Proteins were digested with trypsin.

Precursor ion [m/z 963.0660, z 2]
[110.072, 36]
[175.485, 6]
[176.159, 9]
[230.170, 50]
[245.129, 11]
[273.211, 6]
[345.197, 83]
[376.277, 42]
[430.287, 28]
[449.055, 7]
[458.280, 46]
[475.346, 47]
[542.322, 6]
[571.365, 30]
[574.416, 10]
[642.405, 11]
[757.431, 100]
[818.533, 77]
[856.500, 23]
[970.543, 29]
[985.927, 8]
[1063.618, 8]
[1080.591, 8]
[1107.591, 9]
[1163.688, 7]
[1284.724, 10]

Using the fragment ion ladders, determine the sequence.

The 2+ precursor at m/z 963.0660 corresponds to a neutral mass of 1924.117 Da.

y series from the C-terminal end, starting value H2O + H+ (19.018):
y1 376.277: +357.259 = K(+229.16)
y2 475.346: +99.069 = V
y3 574.416: +99.070 = V
y5 818.533: +244.117 = maybe F + P, or L/I + M; order not shown
Subtracting the last y ion from MH+: 1106.59 = a stretch of undetermined residues

Stepping through the b ions from the N-terminus, beginning from a proton (1.007):
b1 345.197: +344.190 = D with the terminal +229.16
b2 458.280: +113.083 = L/I
b3 571.365: +113.085 = L/I
b4 642.405: +71.040 = A
b5 757.431: +115.026 = D
b6 856.500: +99.069 = V
b7 970.543: +114.043 = N

Between the cleavages of b 970.543 and y 818.533, by the precursor mass: 137.06 = H

The steps fix [TMT6plex]-DLLADVNH{244.117}VVK[TMT6plex], where a mass stands for residues that they leave open. L = Leu or Ile.

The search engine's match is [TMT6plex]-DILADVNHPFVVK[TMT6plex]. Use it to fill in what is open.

PF accounts for the 244.117 gap (calc. 244.121).
Total: 1924.119 Da calculated, 1924.117 Da from the precursor.

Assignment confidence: 99%
Peak labels:
- 757.43: b5
- 345.20: b1
- 818.53: y5
- 230.17: tag ion
- 475.35: y2
- 458.28: b2
- 376.28: y1
- 110.07: H immonium
- 571.37: b3
- 970.54: b7
- 430.29: a2
- 856.50: b6
- 642.41: b4
- 245.13: int(PF)
- 574.42: y3